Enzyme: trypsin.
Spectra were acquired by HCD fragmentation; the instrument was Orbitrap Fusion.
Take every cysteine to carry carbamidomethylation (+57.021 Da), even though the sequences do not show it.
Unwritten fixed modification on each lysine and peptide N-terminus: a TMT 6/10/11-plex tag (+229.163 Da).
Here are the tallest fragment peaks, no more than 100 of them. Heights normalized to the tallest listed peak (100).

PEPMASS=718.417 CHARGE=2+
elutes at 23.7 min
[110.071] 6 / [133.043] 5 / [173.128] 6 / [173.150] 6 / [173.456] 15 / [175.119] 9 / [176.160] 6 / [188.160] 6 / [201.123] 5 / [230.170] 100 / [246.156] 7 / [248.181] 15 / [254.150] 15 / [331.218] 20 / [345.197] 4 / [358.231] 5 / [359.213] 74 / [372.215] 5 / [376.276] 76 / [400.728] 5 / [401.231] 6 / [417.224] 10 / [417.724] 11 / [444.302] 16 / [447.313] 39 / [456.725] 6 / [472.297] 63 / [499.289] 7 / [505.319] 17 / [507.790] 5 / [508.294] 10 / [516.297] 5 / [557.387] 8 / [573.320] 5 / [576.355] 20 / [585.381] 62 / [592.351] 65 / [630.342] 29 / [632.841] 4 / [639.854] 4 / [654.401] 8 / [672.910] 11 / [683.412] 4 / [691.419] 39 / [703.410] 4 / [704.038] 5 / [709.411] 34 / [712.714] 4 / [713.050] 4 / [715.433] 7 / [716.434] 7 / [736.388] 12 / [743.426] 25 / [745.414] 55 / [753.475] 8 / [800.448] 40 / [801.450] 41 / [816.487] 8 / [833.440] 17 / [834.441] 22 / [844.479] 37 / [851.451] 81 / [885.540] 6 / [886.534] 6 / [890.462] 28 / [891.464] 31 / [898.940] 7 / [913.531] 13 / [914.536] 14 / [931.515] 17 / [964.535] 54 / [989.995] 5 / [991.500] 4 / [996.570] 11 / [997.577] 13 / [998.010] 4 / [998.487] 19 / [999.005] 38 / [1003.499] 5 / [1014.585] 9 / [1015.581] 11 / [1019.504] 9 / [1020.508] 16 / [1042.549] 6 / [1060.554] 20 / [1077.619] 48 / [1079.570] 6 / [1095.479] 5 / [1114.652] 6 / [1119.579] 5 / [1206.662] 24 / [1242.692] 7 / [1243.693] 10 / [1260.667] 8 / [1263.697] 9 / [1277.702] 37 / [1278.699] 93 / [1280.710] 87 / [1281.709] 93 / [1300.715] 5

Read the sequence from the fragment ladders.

A precursor at m/z 718.417 with charge 2+ means a neutral mass of 1434.819 Da.

y series, read from the C-terminus, beginning at water plus a proton (19.018):
y1 376.276: +357.258 = K(+229.16)
y2 505.319: +129.043 = E
y3 592.351: +87.032 = S
y4 691.419: +99.068 = V
y5 851.451: +160.032 = C(+57.02)
y6 964.535: +113.084 = L/I
y7 1077.619: +113.084 = L/I
MH+ exceeds the last y ion by 358.21, corresponding to E with the terminal +229.16

b-ion series, N-terminus onward, starting at 1.007 (a proton):
b1 359.213: +358.206 = E with the terminal +229.16
b2 472.297: +113.084 = L/I
b3 585.381: +113.084 = L/I
b4 745.414: +160.033 = C(+57.02)
b5 844.479: +99.065 = V
b6 931.515: +87.036 = S
b7 1060.554: +129.039 = E
Delta (MH+ - H2O - last b): 357.26 = K(+229.16)

Sequence matched: ELLCVSEK (theoretical mass 1434.816 Da). The mass differences alone cannot distinguish L from I.

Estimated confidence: firm
Annotation:
- 133.043: imm(C(cam))
- 230.170: tag ion
- 331.218: a1
- 359.213: b1
- 376.276: y1
- 417.224: y5-H2O^2
- 444.302: a2
- 472.297: b2
- 505.319: y2
- 557.387: a3
- 585.381: b3
- 592.351: y3
- 691.419: y4
- 709.411: precursor-H2O^2
- 745.414: b4
- 816.487: a5
- 833.440: y5-H2O
- 844.479: b5
- 851.451: y5
- 931.515: b6
- 964.535: y6
- 1042.549: b7-H2O
- 1060.554: b7
- 1077.619: y7